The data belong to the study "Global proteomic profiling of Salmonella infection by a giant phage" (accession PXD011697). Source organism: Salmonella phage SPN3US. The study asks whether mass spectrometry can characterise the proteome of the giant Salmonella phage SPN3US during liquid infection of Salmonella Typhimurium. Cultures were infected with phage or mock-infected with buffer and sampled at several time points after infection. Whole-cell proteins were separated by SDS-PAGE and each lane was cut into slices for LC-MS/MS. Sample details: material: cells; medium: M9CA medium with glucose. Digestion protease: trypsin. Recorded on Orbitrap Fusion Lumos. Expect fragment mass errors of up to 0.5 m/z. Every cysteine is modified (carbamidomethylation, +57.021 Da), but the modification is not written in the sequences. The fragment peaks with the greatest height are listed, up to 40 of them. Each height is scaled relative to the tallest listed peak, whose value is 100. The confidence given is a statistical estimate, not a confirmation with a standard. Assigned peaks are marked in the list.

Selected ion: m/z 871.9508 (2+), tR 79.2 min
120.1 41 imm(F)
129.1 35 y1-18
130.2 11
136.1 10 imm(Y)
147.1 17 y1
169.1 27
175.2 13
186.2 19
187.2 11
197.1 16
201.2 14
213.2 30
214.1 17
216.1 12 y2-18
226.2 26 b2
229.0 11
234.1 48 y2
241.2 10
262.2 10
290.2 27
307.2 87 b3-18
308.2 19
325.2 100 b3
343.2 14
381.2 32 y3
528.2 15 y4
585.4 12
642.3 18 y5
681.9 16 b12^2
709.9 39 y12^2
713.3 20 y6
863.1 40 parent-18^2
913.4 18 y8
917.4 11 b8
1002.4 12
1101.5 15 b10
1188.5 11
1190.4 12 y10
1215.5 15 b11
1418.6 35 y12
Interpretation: KPVPMNYSLANFFSK
Certainty: 99%
Lower-ranked matches: none
Modifications: none
Chemical formula: C82H123N19O21S
Calculated monoisotopic mass: 1741.8862 Da
Intensity explained: 70%
Protein: Putative tail sheath protein (SPN3US_0256, G5DEZ9)
Observed mass: 1741.887 Da